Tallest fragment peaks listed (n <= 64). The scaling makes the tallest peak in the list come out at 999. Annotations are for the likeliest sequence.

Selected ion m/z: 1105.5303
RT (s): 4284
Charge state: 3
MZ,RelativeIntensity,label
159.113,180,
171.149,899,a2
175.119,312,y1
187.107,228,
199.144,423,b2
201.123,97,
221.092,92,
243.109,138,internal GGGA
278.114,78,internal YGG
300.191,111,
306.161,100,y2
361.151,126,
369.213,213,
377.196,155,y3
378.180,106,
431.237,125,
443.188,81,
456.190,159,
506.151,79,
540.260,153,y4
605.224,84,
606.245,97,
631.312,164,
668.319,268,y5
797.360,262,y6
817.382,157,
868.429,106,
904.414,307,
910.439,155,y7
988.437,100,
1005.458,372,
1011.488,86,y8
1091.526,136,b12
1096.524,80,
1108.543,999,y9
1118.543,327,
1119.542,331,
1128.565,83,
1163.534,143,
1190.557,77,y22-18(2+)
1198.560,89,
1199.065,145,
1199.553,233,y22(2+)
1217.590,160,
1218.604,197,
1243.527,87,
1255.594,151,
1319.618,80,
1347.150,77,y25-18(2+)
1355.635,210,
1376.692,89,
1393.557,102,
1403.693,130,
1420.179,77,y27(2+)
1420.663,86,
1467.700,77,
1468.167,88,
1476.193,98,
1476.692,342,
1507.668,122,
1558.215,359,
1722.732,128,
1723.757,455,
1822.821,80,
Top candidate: VVYGGGAAEIACALAVSQEADKCPTLEQYAMR
How sure: 90%
PTMs: none
Elemental formula: C142H228N38O47S3
Mass error: -2.7 ppm
Intensity explained: 39%
Cleavages seen: 13 of 31
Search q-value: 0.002
Organism: Zalophus californianus
Neutral mass: 3313.569 Da

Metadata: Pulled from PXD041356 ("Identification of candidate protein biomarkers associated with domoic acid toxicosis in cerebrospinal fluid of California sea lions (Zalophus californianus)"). Taxon: Zalophus californianus. The digesting enzyme was trypsin. Note that the instrument was Orbitrap Fusion Lumos.